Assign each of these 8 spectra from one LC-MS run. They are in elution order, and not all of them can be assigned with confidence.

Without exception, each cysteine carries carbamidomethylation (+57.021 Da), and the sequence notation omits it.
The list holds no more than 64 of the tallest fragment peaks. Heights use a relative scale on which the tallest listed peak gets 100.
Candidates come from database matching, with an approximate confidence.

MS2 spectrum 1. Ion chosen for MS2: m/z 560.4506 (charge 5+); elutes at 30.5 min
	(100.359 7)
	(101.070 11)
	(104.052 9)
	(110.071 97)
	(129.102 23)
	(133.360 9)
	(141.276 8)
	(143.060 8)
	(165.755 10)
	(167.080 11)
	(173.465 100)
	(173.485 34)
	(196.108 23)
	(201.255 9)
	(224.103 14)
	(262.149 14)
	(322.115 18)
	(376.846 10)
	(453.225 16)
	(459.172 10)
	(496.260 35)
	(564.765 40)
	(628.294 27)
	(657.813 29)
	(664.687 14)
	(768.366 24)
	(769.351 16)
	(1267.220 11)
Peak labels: {"imm(Q)": 101.070, "imm(M)": 104.052, "imm(H)": 110.071, "y2+": 262.149, "b3-H2O+": 322.115, "y8++": 453.225, "b4-H2O+": 459.172, "y4+": 496.260, "y11-H3PO4++": 564.765, "b11++": 628.294, "y13-H3PO4++": 657.813, "y7+": 768.366}
Ranking:
- DSHHTLLHQEGMSVGS(ph)PHGSQPHSR, probability 0.90

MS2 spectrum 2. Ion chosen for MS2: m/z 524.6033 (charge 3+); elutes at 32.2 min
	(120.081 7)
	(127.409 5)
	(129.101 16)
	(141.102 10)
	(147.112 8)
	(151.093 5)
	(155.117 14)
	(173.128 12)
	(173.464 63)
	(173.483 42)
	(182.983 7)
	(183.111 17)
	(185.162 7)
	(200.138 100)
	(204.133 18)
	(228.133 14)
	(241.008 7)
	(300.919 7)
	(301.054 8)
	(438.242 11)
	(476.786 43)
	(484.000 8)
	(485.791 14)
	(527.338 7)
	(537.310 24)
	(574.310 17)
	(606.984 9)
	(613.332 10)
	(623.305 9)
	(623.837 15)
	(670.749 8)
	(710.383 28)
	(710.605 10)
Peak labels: {"y1-H2O+": 129.101, "y1+": 147.112, "a2+": 200.138, "y2+": 204.133, "b2+": 228.133, "y11-H3PO4++": 574.310, "y6+": 613.332, "y11++": 623.305, "y12-H3PO4++": 623.837, "y7+": 710.383}
Ranking:
- NIVT(ph)PRTPPPSQGK, probability 0.50
- NIVTPRT(ph)PPPSQGK, probability 0.35
The doubt is over which residue is modified.

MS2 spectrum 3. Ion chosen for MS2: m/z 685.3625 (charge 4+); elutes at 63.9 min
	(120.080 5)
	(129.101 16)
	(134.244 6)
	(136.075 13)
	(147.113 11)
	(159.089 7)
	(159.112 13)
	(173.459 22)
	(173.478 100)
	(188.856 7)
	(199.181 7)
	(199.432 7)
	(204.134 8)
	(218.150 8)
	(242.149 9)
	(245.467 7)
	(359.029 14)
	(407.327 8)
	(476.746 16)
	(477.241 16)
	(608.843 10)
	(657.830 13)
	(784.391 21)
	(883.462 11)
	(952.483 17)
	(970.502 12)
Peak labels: {"y1-H2O+": 129.101, "y1+": 147.113, "y2+": 218.150, "b9-H2O++": 476.746, "b9-NH3++": 477.241, "y13-H3PO4++": 608.843, "y13++": 657.830, "b7+": 784.391, "b8+": 883.462, "b9-H2O+": 952.483, "b9+": 970.502}
Ranking:
- NSDRTPLVSVLLEGPPHS(ph)GKTALAAK, probability 0.40
- NSDRTPLVSVLLEGPPHSGKT(ph)ALAAK, probability 0.20
The doubt is over which residue is modified.

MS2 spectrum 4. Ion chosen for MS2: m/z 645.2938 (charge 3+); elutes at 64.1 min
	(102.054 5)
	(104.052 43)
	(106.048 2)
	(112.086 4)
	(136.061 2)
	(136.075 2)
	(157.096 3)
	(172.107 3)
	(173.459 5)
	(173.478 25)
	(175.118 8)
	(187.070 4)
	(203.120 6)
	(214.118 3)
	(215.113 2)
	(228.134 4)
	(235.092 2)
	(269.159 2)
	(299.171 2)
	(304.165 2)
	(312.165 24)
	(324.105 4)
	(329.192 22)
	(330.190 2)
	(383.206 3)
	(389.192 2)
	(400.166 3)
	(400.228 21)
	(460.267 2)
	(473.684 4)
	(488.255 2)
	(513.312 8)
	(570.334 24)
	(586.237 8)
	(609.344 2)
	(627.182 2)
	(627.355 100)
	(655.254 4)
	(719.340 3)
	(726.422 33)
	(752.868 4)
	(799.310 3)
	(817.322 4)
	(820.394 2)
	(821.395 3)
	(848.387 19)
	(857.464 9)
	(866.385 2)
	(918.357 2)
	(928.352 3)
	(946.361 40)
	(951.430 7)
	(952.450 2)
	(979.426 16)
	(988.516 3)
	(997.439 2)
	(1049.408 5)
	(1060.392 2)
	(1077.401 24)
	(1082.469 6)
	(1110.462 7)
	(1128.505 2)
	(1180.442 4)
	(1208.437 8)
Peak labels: {"imm(E)": 102.054, "imm(M)": 104.052, "imm(R-NH3)": 112.086, "imm(Y)": 136.075, "internal VG": 157.096, "y1+": 175.118, "internal GE": 187.070, "internal VGG": 214.118, "y2-NH3+": 215.113, "internal GGL": 228.134, "internal GGLA": 299.171, "y3-NH3+": 312.165, "b2+": 324.105, "y3+": 329.192, "y4-NH3+": 383.206, "b3-H3PO4+": 389.192, "y4+": 400.228, "b8++": 473.684, "b4-H3PO4+": 488.255, "y5+": 513.312, "y6+": 570.334, "b4+": 586.237, "y7+": 627.355, "b5-H2O+": 655.254, "b7-H3PO4+": 719.340, "y8+": 726.422, "b7-H2O+": 799.310, "b7+": 817.322, "b8-H3PO4+": 848.387, "y9+": 857.464, "b8-H2O+": 928.352, "b8+": 946.361, "b9-H3PO4+": 979.426, "a9+": 1049.408, "b9+": 1077.401, "b10-H3PO4+": 1110.462, "a10+": 1180.442, "b10+": 1208.437}
Ranking:
- RS(ph)YVSSGEMMVGGLAPGR, probability 0.99

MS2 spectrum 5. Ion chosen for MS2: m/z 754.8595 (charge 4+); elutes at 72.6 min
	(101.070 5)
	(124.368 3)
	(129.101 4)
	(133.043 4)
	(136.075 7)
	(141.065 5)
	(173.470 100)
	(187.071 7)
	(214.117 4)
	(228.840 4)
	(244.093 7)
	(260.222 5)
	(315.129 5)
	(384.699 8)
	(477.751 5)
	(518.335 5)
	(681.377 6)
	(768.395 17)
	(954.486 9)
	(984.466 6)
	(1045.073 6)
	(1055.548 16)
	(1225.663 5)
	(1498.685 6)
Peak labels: {"imm(Q)": 101.070, "imm(C(cam))": 133.043, "imm(Y)": 136.075, "b2+": 187.071, "b3+": 315.129, "y7++": 384.699, "y9++": 477.751, "y6+": 681.377, "y7+": 768.395, "y9+": 954.486, "y10+": 1055.548, "y12+": 1225.663}
Ranking:
- ADQELMTYSHDNIICGITSVSFSKSGR, probability 0.90

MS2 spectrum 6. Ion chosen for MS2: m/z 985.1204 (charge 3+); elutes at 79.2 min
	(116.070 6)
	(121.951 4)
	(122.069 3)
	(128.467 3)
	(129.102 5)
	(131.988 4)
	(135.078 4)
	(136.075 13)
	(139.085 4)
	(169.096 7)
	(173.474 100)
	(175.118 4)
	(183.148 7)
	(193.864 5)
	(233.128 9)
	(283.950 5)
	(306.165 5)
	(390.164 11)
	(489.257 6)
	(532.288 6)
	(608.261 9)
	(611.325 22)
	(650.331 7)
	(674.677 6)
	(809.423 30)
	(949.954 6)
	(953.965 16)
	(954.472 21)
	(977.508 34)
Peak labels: {"imm(Y)": 136.075, "y1+": 175.118, "y7++": 306.165, "internal PYE": 390.164, "y11++": 489.257, "y7+": 611.325, "y15++": 650.331, "y9+": 809.423, "y22-H3PO4++": 953.965, "y22-H3PO4++ iso1": 954.472, "y11+": 977.508}
Ranking:
- EGYPLPYEPPATDGS(ph)PGPAPAPTPGPGAGR, probability 0.50
- EGYPLPYEPPAT(ph)DGSPGPAPAPTPGPGAGR, probability 0.05
The doubt is over which residue is modified.

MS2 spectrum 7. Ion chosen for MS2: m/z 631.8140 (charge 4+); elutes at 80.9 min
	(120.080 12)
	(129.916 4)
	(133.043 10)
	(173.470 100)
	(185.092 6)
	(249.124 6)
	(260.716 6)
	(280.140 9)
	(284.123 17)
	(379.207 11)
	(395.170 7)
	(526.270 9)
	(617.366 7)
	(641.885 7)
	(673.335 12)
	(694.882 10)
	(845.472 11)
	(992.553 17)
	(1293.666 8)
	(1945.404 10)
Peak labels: {"imm(F)": 120.080, "imm(C(cam))": 133.043, "b3+": 280.140, "internal PDA": 284.123, "b4+": 379.207, "b5+": 526.270, "b6+": 673.335, "y12++": 694.882, "y7+": 845.472, "y8+": 992.553}
Ranking:
- AAHVFFTDSCPDALFNELVKSR, probability 0.90

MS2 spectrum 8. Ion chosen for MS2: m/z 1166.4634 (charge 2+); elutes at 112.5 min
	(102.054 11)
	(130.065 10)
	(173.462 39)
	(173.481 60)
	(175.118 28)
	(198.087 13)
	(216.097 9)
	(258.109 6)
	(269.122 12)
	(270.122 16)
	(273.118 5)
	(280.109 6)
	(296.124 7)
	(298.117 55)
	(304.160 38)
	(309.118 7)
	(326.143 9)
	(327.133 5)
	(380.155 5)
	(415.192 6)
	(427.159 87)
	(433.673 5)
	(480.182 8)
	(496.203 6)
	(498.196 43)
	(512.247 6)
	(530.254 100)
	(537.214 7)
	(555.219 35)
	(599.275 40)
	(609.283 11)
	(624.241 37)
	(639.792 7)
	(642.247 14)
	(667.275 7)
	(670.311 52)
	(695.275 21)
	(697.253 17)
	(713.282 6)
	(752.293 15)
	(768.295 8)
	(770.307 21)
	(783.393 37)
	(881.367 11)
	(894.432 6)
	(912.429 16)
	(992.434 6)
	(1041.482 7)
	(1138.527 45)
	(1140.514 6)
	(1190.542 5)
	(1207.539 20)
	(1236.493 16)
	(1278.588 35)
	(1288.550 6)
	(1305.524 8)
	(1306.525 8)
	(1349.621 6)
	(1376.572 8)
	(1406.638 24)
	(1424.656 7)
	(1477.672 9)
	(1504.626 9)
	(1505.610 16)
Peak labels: {"imm(E)": 102.054, "y1+": 175.118, "internal AGS-H2O": 198.087, "internal AGS": 216.097, "internal EAG": 258.109, "internal GSAG": 273.118, "b2-NH3+": 298.117, "y2+": 304.160, "y3-H2O+": 415.192, "b3-NH3+": 427.159, "b4-NH3+": 498.196, "y4-H2O+": 512.247, "y4+": 530.254, "b5-NH3+": 555.219, "y5-H3PO4+": 599.275, "b6-NH3+": 642.247, "y6-H3PO4+": 670.311, "y5+": 697.253, "b7-NH3+": 713.282, "y6+": 768.295, "b8-NH3+": 770.307, "y7-H3PO4+": 783.393, "y7+": 881.367, "y8-H3PO4+": 912.429, "y9-H3PO4+": 1041.482, "y10-H3PO4+": 1138.527, "y10+": 1236.493, "y11-H3PO4+": 1305.524, "y11-H3PO4+ iso1": 1306.525, "y12-H3PO4+": 1376.572, "y14-H3PO4+": 1504.626}
Ranking:
- QWEAGSAGAAS(ph)PEELAS(ph)PEER, probability 0.99

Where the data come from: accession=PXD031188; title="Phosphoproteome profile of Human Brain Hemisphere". Source organism: Homo sapiens. Sample details: material: brain, frontal cortex; hemisphere: left; extract: TiO2 phosphopeptide enrichment. Proteolysis was carried out with trypsin. For these measurements the instrument was Orbitrap Fusion and fragmentation was done by HCD.